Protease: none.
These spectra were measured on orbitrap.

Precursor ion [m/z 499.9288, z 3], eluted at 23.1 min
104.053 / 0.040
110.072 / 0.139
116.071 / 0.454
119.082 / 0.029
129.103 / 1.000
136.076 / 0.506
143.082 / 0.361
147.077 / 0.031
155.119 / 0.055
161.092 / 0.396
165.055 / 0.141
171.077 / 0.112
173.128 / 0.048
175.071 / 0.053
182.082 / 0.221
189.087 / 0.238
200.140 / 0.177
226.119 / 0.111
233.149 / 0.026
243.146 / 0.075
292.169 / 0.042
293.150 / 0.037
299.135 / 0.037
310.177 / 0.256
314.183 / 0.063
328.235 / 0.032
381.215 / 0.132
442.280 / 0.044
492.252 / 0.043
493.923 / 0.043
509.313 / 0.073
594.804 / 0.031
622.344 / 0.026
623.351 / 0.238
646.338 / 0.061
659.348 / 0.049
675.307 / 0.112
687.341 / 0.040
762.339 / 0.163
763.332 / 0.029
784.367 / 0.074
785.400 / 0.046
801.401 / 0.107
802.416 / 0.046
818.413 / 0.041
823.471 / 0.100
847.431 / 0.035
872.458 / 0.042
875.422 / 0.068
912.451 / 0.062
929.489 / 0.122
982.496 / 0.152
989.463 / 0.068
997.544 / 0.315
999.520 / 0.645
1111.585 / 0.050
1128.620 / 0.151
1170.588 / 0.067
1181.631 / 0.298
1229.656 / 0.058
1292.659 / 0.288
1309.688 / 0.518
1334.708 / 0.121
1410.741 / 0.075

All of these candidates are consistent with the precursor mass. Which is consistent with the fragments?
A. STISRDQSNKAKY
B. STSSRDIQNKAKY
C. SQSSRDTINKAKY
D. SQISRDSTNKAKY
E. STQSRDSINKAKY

E
How many b and y ions match? 11 for A, 11 for B, 10 for C, 10 for D and 15 for E.

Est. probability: 0.99
Peak identities: immonium Y 136.076 | y2-17^2 147.077 | a2 161.092 | b2-18 171.077 | y1 182.082 | b2 189.087 | int KA 200.140 | int NK 243.146 | y2-18 292.169 | y2-17 293.150 | b3-18 299.135 | y2 310.177 | int NKA 314.183 | int KAK 328.235 | y3 381.215 | int NKAK 442.280 | precursor-18^3 493.923 | y4 509.313 | b11^2 594.804 | y5 623.351 | y11-18^2 646.338 | b6 675.307 | b7 762.339 | y7 823.471 | a8 847.431 | b8 875.422 | b9 989.463 | b11-18 1170.588 | y10 1181.631 | y11-17 1292.659 | y11 1309.688 | y12 1410.741